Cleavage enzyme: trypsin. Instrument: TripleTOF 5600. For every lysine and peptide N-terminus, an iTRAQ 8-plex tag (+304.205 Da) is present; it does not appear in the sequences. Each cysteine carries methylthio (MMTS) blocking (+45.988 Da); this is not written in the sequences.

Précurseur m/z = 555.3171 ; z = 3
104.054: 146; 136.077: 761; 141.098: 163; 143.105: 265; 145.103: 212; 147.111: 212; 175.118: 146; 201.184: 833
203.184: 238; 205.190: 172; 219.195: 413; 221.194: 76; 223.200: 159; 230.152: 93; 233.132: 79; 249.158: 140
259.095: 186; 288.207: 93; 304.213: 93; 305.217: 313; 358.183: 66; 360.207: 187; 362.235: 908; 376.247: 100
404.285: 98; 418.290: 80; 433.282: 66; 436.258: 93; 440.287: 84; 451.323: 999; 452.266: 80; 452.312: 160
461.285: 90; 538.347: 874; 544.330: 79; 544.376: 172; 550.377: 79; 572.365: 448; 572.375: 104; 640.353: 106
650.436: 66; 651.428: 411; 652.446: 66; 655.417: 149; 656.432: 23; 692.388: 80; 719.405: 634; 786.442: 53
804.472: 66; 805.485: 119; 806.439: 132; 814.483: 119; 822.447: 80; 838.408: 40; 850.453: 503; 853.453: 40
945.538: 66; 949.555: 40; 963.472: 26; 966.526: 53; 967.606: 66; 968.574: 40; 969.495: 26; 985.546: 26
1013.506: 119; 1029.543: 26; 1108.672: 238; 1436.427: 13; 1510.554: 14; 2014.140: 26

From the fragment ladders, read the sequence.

Neutral precursor mass: 1662.929 Da, from m/z 555.3171 at charge 3+.

y series, read from the C-terminus, starting from water plus a proton (19.018):
y1 451.323: +432.305 = K(+304.21)
y2 538.347: +87.024 = S
y3 651.428: +113.081 = L/I
y4 814.483: +163.055 = Y
y5 945.538: +131.055 = M
Gap from the last y ion to MH+: 718.40 = an unassigned stretch

b series read N-terminus first; origin at a proton (1.007):
b1 362.235: +361.228 = G with the terminal +304.21
b3 572.375: +210.140 = a gap, perhaps L/I + P
b4 719.405: +147.030 = M(+15.99)
b5 850.453: +131.048 = M
b6 1013.506: +163.053 = Y
End of the b ladder to MH+ - H2O: 632.42 = an unassigned stretch

Reading, N- to C-terminus: G[210.140 Da]M(+15.99)MYLSK (unresolved stretches are given as masses). I and L are not distinguished.

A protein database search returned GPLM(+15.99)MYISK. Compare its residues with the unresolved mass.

210.140 = PL (calculated 210.137)
The whole peptide comes to 1662.930 Da, against 1662.929 measured.

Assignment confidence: 99%
Peak identities:
451.323,y1
538.347,y2
651.428,y3
814.483,y4
945.538,y5
362.235,b1
572.375,b3
719.405,b4
850.453,b5
1013.506,b6
544.376,a3
822.447,a5
104.054,imm. M
136.077,imm. Y